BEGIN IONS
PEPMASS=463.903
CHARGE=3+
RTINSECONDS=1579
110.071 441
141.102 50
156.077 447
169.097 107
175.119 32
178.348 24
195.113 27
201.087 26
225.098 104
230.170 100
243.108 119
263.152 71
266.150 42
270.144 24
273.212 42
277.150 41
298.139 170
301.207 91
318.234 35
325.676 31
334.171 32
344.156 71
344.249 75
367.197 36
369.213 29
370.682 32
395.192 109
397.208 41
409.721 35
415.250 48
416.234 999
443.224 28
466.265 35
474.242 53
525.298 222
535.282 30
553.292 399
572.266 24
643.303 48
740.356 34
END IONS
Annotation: 110.071 immonium H | 141.102 int. PA-CO | 156.077 y1 | 169.097 int. PA | 195.113 int. PP | 201.087 int. AE | 225.098 y2-H2O | 230.170 intact tag | 243.108 y2 | 266.150 int. PPA | 273.212 a1 | 277.150 b3++ | 298.139 int. PAE | 301.207 b1 | 325.676 b4++ | 344.156 y3 | 370.682 y7++ | 395.192 int. PPAE | 397.208 int. PAEV | 409.721 b6++ | 416.234 b2 | 443.224 y4 | 474.242 b7++ | 525.298 a3 | 535.282 b3-H2O | 553.292 b3 | 572.266 y5 | 643.303 y6 | 740.356 y7
Top candidate: [TMT6plex]-ADHPPAEVTSH
Confidence in the match: very strong, 99%
Monoisotopic mass: 1388.6887 Da
Share of listed intensity explained: 90%
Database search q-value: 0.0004
Protein: LIM domain and actin-binding protein 1 (LIMA1, Q9UHB6)
Position in protein: 101-111
Taxon: Homo sapiens
Neutral mass: 1388.687 Da
Termini: one end was not made by the enzyme
Residues the ladder does not order: none

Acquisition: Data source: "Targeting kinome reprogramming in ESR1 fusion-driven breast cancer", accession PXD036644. The study covers Homo sapiens and Mus musculus. The sample: material: patient-derived xenograft tumor; clinical group: ER-positive breast cancer; fraction: 04. Digested with trypsin. The instrument was LTQ Orbitrap, and the fragmentation method was HCD.